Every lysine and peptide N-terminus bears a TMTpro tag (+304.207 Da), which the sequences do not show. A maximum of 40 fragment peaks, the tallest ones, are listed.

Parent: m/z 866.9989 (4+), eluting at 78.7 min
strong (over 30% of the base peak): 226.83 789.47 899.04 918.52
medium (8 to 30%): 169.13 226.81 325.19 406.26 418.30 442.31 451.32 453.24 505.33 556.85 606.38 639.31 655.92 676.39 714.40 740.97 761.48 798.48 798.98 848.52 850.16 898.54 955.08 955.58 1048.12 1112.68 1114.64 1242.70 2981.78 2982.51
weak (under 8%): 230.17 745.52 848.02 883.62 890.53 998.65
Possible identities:
1. TVNGLEPVQQGEITVDGIVVNDKK (99%)
Chemical formula: C134[13C]21H261N33[15N]6O48 | Monoisotopic mass: 3463.9708 Da | Mass error: -1.2 ppm | Matched intensity: 73% | Bonds covered: 19 of 23 | Stretches of unproven order: N3-G4, P7-V8, G11-E12, G17-I18
Peak annotations:
ion	m/z
b6	918.52
b5	789.47
y9 2+ isotope	798.98
b4	676.39
y8 2+	740.97
internal-PVQ	325.19
y9 2+	798.48
y14 2+	1048.12
b8	1114.64
y6 2+	655.92
y12 2+ isotope	955.58
y4 2+	556.85
y1	451.32
y2 2+	442.31
internal-PVQQ	453.24
y10 2+ isotope	848.52
a5	761.48
y5 2+	606.38
y12 2+	955.08
y11 2+	898.54
b2	505.33
b1	406.26
internal-PVQQGE	639.31
y4	1112.68
b9	1242.70
y10 2+	848.02
y2	883.62
a6	890.53
y3	998.65

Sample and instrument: Digestion enzyme: trypsin. The mass spectrometer was Orbitrap Fusion Lumos.